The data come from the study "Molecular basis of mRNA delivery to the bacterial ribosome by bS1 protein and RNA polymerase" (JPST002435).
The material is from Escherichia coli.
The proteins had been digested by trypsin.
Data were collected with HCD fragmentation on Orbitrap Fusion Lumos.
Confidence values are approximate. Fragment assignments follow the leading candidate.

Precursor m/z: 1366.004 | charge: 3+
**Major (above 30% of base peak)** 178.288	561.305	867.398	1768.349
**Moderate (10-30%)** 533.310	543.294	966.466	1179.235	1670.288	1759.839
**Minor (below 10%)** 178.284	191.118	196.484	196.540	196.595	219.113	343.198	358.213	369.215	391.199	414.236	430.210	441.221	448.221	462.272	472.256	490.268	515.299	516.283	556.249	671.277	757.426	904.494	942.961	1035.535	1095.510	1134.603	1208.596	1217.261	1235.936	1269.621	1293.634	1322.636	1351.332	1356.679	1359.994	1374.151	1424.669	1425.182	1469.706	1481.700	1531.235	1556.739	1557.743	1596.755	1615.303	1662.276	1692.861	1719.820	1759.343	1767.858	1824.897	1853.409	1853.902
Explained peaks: 441.221 y3 +HER, 556.249 y4 +D, 671.277 y5 +D, 867.398 y7 +PV, 966.466 y8 +V, 1095.510 y9 +E, 1208.596 y10 +L, 1322.636 y11 +N, 1469.706 y12 +F, 1556.739 y13 +S, 942.961 y16 2+ +SLQ, 1374.151 y23 2+, 1424.669 y24 2+ +T, 1481.700 y25 2+ +N, 1531.235 y26 2+ +V, 1596.755 y27 2+ +M, 1670.288 y28 2+ +F, 1719.820 y29 2+ +V, 1768.349 y30 2+ +P, 1824.897 y31 2+ +L, 1853.409 y32 2+ +G, 1269.621 y33 3+ +T, 219.113 b2 +AF, 391.199 b4 +AT, 448.221 b5 +G, 561.305 b6 +L, 757.426 b8 +PV, 904.494 b9 +F, 1035.535 b10 +M, 1134.603 b11 +V, 1759.343 y30-H2O 2+, 1759.839 y30-NH3 2+, 430.210 b5-H2O, 543.294 b6-H2O, 191.118 a2, 533.310 a6, 1359.994 precursor-H2O 3+, 343.198 int. ATGL, 369.215 int. TGLP, 1425.182 y24 2+ 13C, 1557.743 y13 13C, 1853.902 y32 2+ 13C
Leading candidate: AFATGLPVFMVNTNTW(+31.99)QTSLSLQSFNLEVPVDDHER
Confidence: 80%